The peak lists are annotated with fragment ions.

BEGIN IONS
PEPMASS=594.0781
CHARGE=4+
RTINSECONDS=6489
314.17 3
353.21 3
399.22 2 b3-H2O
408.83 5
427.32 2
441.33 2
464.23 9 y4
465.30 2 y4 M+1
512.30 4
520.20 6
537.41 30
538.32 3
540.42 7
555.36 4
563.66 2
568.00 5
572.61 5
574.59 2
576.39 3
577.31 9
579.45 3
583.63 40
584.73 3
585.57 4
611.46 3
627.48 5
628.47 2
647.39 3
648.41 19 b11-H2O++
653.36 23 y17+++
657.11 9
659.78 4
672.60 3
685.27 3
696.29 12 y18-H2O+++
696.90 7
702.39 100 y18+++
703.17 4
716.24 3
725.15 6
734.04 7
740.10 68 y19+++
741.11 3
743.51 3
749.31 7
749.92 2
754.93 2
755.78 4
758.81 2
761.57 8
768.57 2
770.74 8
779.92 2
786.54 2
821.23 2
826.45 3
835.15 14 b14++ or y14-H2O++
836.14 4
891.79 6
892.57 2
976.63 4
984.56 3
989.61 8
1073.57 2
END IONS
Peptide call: [+43.0058]-LIFGRGEVERLPEELKPYGK (70%)

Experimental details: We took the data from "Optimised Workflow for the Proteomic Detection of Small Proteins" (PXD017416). Sample from Bacillus subtilis subsp. subtilis str. 168. Conditions of this sample: strain: 168 trp+; material: cells; extract: Lys-C digest; method: LTQ Orbitrap Elite, CID. Precursor fragmentation: CID. MS2 resolution: low (0.5 m/z tolerance).